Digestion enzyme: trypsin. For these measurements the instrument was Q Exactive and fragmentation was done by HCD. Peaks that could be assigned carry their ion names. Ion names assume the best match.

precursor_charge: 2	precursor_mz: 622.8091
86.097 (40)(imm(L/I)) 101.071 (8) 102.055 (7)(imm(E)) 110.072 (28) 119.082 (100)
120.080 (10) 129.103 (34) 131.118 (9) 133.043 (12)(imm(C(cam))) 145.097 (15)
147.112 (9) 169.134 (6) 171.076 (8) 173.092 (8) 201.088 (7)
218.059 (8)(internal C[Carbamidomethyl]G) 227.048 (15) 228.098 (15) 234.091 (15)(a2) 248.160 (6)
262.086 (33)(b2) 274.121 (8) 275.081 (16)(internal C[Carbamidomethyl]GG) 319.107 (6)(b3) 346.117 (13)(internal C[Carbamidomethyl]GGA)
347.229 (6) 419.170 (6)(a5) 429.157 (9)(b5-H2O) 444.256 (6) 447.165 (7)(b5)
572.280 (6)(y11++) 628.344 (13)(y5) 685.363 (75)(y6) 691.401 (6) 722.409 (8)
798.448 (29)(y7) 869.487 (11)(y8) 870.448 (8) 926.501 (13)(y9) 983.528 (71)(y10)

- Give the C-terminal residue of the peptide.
  L/I, leucine or isoleucine.

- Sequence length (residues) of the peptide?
  Residues: 12.

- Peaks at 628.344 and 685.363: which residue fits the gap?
  The distance between the peaks is 57.019, which fits the residue mass of glycine (G), 57.021.

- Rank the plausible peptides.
  - TC[Carbamidomethyl]GGAIGPRENL: 99%

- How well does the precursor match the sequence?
  Error +4.6 ppm vs. calculated m/z 622.8062.

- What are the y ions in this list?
  y5, y6, y7, y8, y9, y10 and y11.